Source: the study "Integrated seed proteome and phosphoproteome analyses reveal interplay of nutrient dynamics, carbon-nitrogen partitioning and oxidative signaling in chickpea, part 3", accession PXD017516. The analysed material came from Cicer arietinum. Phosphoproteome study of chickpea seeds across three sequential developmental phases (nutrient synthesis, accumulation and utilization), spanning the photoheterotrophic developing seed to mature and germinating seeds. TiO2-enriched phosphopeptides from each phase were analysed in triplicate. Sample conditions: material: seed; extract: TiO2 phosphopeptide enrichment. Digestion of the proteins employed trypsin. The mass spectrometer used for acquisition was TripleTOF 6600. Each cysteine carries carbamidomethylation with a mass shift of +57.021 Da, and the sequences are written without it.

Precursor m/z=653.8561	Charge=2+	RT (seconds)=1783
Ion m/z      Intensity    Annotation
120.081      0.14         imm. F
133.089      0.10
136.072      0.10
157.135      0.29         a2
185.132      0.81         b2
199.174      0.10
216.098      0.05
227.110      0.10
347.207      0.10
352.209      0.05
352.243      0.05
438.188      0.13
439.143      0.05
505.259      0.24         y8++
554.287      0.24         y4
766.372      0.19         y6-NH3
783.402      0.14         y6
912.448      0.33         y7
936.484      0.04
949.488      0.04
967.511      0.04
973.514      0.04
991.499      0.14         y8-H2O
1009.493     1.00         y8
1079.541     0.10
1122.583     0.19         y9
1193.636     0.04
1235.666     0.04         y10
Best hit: ALLPEQTPFYK
Confidence: 99%
Formula: C63H95N13O17; Matched intensity: 78%; Bonds covered: 6 of 10; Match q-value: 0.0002; Neutral mass: 1305.698 Da